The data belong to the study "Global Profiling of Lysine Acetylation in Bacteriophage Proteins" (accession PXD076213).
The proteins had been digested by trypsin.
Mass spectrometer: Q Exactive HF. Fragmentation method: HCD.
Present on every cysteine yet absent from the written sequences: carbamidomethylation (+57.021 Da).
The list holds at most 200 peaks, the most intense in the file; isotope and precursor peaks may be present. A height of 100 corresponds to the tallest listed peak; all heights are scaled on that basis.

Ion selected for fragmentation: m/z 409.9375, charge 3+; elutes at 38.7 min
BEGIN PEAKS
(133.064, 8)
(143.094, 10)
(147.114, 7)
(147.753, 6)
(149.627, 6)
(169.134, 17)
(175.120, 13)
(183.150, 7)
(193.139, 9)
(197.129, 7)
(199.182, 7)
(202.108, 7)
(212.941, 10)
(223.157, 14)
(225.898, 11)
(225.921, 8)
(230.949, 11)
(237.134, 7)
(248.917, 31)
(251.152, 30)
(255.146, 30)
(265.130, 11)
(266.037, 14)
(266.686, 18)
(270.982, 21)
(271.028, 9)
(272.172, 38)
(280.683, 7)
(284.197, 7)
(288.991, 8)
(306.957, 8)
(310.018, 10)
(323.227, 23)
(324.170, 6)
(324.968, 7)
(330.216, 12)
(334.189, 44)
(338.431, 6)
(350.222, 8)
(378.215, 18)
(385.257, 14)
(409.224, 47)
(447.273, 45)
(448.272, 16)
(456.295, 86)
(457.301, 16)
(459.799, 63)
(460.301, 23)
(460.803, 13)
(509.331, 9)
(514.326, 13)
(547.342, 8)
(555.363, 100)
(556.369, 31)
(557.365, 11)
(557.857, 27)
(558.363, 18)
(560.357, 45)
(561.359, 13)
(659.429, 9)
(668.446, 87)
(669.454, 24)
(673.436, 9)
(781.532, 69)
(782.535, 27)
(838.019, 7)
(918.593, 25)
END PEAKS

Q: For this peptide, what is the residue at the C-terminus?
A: The residue is arginine (R).

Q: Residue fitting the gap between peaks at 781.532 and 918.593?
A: Gap of 137.061 observed, consistent with residue mass 137.059 for histidine (H).

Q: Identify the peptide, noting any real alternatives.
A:
1) LPVHLIVALPR (firm, 99%)

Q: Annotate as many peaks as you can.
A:
169.134: int(PV-CO)
175.120: y1
183.150: a2
197.129: int(PV)
223.157: int(HL-CO)
237.134: int(VH)
251.152: int(HL)
255.146: y2-NH3
272.172: y2
280.683: b5++
284.197: int(IVA)
334.189: int(PVH)
350.222: int(VHL)
385.257: y3
447.273: b4
448.272: b4 isotope
456.295: y4
457.301: y4 isotope
459.799: y8++
460.301: y8++ isotope
460.803: y8++ 2nd isotope
509.331: y9++
555.363: y5
556.369: y5 isotope
557.857: y10++
558.363: y10++ isotope
560.357: b5
561.359: b5 isotope
659.429: int(PVHLIV)
668.446: y6
669.454: y6 isotope
673.436: b6
781.532: y7
782.535: y7 isotope
918.593: y8

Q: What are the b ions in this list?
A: b4, b5 and b6.